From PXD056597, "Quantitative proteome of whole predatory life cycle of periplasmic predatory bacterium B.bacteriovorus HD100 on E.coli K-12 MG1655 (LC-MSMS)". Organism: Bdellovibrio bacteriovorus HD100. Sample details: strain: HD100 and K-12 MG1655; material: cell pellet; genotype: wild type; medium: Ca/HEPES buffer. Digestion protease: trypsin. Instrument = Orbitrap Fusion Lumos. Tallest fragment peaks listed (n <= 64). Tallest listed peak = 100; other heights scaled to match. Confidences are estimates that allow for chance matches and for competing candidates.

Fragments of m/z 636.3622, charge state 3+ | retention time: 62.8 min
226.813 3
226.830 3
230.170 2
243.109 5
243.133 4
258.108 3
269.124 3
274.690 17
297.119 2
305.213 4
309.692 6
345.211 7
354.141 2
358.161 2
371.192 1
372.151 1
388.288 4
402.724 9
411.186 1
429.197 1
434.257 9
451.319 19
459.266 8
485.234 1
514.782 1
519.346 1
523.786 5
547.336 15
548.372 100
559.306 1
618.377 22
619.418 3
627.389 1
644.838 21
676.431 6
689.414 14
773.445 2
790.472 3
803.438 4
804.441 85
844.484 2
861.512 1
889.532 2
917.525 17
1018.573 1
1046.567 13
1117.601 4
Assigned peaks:
  243.109 int. ANG
  243.133 int. LE
  258.108 int. AAD
  274.690 y2(2+)
  305.213 whole tag
  358.161 int. DLE
  371.192 int. IAAD
  372.151 int. EANG
  429.197 int. ADLE
  434.257 b1
  451.319 y1
  519.346 a2
  547.336 b2
  548.372 y2
  618.377 b3
  676.431 y4
  689.414 b4
  773.445 y5-NH3
  790.472 y5
  804.441 b5
  844.484 y6-NH3
  861.512 y6
  889.532 a6
  917.525 b6
  1018.573 a7
  1046.567 b7
  1117.601 b8
Sequence: [+304.2071]-EIAADLEANGAPK[+304.2071] (confident, 99%)
Modifications: a TMTpro tag on the N-terminus and a TMTpro tag on K13
Molecular formula: C71[13C]14H141N17[15N]4O27
Error: -0.5 ppm
Share of listed intensity explained: 80%
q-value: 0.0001
Protein match: cytochrome-c oxidase (fixN, Q6MK05)
Position in protein: 670-682
Protein's organism: Bdellovibrio bacteriovorus
Neutral mass: 1906.065 Da